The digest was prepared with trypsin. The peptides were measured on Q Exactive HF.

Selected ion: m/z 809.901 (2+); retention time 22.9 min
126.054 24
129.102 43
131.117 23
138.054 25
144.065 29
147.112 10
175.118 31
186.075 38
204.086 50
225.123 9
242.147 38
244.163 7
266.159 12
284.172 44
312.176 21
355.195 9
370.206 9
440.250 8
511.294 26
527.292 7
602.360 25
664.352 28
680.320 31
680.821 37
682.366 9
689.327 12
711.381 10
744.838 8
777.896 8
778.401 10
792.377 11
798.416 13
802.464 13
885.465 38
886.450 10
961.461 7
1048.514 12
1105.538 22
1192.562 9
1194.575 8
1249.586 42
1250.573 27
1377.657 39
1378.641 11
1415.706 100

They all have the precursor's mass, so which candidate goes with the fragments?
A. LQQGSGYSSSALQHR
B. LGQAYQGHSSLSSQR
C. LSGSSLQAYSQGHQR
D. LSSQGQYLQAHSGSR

Candidate A.

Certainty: secure, 99%
Assigned peaks:
175.12: y1
225.12: b2-NH3
242.15: b2
312.18: y2
370.21: b3
680.32: y13-H2O^2+
680.82: y13-NH3^2+
689.33: y13^2+
711.38: y6
744.84: y14-NH3^2+
798.42: y7
885.47: y8
1048.51: y9
1105.54: y10
1192.56: y11
1249.59: y12
1377.66: y13